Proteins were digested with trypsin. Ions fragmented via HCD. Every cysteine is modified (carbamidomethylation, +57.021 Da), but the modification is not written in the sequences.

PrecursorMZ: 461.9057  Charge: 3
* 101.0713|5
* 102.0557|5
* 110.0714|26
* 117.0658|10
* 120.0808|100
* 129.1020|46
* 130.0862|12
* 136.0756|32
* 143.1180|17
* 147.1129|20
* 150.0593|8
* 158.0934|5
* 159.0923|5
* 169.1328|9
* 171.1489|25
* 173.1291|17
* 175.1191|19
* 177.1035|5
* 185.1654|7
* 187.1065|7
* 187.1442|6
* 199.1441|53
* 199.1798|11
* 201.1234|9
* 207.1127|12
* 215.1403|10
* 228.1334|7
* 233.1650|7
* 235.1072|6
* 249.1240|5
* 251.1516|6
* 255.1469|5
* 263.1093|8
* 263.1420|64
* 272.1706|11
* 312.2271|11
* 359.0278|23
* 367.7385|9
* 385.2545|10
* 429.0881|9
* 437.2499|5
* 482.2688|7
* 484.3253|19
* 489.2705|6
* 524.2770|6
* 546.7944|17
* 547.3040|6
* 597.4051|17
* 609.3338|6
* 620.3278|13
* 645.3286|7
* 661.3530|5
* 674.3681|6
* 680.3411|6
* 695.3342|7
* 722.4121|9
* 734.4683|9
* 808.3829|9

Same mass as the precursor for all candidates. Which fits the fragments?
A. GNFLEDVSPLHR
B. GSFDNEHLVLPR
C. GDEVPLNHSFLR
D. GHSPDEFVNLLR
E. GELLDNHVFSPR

Candidate B.

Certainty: secure, 99%
Peak labels:
y1	175.12
y2	272.17
y3	385.25
y4	484.33
y5	597.41
y6	734.47
y6 2+	367.74
y9 2+	546.79
y10 2+	620.33
y1-NH3	158.09
y2-NH3	255.15
a2	117.07
immonium E	102.06
immonium H	110.07
immonium F	120.08